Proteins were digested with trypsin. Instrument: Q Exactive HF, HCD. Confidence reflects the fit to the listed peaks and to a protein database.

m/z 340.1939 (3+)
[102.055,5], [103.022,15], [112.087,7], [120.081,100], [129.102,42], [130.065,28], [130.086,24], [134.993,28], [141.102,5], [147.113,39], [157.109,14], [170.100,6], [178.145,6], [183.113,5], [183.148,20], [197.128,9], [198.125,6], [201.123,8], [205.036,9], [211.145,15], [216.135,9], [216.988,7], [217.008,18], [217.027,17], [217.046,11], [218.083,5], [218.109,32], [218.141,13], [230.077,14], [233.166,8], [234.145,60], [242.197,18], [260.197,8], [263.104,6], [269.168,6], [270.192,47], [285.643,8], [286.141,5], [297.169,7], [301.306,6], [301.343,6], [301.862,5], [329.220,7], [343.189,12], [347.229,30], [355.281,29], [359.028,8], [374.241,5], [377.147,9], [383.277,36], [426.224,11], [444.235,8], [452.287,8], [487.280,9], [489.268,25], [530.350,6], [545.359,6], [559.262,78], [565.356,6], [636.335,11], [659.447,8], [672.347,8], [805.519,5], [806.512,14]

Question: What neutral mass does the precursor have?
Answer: 1017.560 Da = 3 × (m/z − 1.00728).

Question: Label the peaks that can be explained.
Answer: 147.113 is y1; 234.145 is y2; 347.229 is y3; 343.189 is b2; 444.235 is b3; 559.262 is b4; 672.347 is b5; 129.102 is y1-H2O; 130.086 is y1-NH3; 216.135 is y2-H2O; 329.220 is y3-H2O; 426.224 is b3-H2O; 112.087 is immonium R-NH3

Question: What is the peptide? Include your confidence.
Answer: RWTDLLSK [0.99]

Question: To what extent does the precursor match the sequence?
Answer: The calculated value is m/z 340.1942, and the resulting error is -0.8 ppm.

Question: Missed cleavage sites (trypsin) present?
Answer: Yes: after R1 (1 in all).

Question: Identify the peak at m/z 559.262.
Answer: Peak m/z 559.262 -> b4: the first 4 residues (RWTD), charge 1+.

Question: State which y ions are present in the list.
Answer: y1, y2 and y3.